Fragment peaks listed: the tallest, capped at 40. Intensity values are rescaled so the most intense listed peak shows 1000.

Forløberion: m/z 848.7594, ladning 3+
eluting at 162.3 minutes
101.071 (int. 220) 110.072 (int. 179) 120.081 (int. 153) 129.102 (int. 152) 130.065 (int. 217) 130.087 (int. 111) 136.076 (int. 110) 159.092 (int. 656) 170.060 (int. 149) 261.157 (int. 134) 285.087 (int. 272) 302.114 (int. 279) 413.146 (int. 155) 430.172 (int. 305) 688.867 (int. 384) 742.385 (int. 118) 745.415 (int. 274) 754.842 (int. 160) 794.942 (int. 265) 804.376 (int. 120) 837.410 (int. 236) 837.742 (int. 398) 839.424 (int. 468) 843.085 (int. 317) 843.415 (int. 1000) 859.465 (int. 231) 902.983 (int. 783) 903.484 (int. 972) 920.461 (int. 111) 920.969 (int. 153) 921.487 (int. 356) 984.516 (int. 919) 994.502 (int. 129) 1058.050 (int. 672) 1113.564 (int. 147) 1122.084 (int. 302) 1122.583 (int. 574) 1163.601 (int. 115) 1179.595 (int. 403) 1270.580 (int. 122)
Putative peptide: WDQFYSEVLGRPTTLSETMRK
Chance of being right: 0.99
Next best: none in contention
Modified residues: none
Theoretical neutral mass: 2543.2479 Da
Precursor error: +3.3 ppm
Intensity explained: 66%
Bonds covered: 10 of 20
Protein match: UDP-glucuronosyltransferase 2B10 (UGT2B10, P36537)
Residues: 231-251
Neutral mass: 2543.256 Da
Assigned peaks: 101.071 imm. Q, 120.081 imm. F, 129.102 y1-H2O, 130.087 y1-NH3, 136.076 imm. Y, 159.092 imm. W, 302.114 b2, 413.146 b3-NH3, 430.172 b3, 688.867 y12^2, 745.415 y13^2, 794.942 y14^2, 843.085 parent-NH3^3, 859.465 y15^2, 902.983 y16^2, 903.484 y16^2 isotope, 984.516 y17^2, 1058.050 y18^2, 1113.564 y19-NH3^2, 1122.084 y19^2, 1122.583 y19^2 isotope, 1163.601 y10, 1179.595 y20^2

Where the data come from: The sample was sourced from Homo sapiens. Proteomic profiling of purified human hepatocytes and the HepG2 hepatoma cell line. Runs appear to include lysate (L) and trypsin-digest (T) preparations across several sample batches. Sample details: method: Q Exactive, LC-MS/MS. Enzyme used for proteolysis: trypsin. MS/MS fragmentation: HCD.